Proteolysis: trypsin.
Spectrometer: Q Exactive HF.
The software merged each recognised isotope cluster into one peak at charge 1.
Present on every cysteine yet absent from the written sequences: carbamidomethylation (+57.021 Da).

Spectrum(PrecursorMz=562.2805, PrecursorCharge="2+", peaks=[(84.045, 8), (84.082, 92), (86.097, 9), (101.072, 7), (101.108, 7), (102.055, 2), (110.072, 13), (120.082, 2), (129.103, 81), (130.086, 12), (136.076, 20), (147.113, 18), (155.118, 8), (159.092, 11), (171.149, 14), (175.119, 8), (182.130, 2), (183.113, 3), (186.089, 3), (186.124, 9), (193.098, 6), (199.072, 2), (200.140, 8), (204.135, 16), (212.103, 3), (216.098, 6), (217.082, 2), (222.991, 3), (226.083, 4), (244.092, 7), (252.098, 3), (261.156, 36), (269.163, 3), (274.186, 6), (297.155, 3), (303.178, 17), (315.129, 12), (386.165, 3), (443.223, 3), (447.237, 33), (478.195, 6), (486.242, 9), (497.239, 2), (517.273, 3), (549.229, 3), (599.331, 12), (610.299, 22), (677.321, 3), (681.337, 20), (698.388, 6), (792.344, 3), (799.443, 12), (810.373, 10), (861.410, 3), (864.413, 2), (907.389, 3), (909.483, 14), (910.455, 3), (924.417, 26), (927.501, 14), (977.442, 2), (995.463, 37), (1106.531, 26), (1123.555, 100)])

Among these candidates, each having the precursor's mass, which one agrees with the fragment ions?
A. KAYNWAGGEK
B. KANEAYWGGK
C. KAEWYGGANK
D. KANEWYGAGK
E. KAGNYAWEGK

B = KANEAYWGGK.

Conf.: confident
Marked peaks: 84.045 (imm. E-18); 84.082 (imm. K-17); 101.108 (a1); 102.055 (imm. E); 129.103 (y1-18); 130.086 (y1-17); 136.076 (imm. Y); 147.113 (y1); 159.092 (imm. W); 182.130 (b2-18); 183.113 (b2-17); 186.124 (y2-18); 200.140 (b2); 204.135 (y2); 261.156 (y3); 297.155 (b3-17); 315.129 (internal ANE); 386.165 (internal ANEA); 443.223 (b4); 447.237 (y4); 478.195 (internal NEAY); 497.239 (b5-17); 610.299 (y5); 677.321 (b6); 681.337 (y6); 810.373 (y7); 907.389 (y8-17); 924.417 (y8); 977.442 (b9); 995.463 (y9); 1123.555 (prec)